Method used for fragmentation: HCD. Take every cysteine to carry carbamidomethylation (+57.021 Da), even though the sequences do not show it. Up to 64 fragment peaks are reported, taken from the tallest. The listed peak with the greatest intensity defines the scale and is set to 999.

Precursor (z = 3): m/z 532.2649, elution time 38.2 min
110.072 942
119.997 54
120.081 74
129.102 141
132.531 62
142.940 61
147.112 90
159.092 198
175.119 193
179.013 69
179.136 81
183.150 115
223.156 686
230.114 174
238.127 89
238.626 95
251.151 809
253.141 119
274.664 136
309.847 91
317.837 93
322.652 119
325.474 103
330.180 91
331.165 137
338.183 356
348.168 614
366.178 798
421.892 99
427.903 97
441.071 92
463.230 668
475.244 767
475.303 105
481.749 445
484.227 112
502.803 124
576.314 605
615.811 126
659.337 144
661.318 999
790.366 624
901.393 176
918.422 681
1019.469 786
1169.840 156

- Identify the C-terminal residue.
  Residue: arginine (R).

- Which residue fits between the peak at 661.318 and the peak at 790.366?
  Observed difference: 129.048. Matching residue: glutamate (E). Residue mass: 129.043.

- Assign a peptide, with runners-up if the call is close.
  HLDPITQEWHYR [near certain, 99%]

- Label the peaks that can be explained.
  y4 at 661.318, H immonium at 110.072, b2 at 251.151, b3 at 366.178, y7 at 1019.469, y3 at 475.244, a2 at 223.156, y6 at 918.422, b4 at 463.230, y5 at 790.366, b3-H2O at 348.168, b5 at 576.314, y2 at 338.183, W immonium at 159.092, y1 at 175.119, y6-NH3 at 901.393, TQ internal at 230.114, y4²⁺ at 331.165, y4-NH3²⁺ at 322.652, b6-H2O²⁺ at 330.180, y3²⁺ at 238.127

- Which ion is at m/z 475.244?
  The annotation at m/z 475.244 is y3, which stands for the last 3 residues (HYR), charge 1+.

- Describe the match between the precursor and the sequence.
  Compared with the calculated m/z (532.2636), the error amounts to +2.5 ppm.

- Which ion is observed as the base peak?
  That's y4 at m/z 661.318, in other words the last 4 residues (WHYR), charge 1+.

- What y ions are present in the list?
  y1, y2, y3, y4, y5, y6 and y7.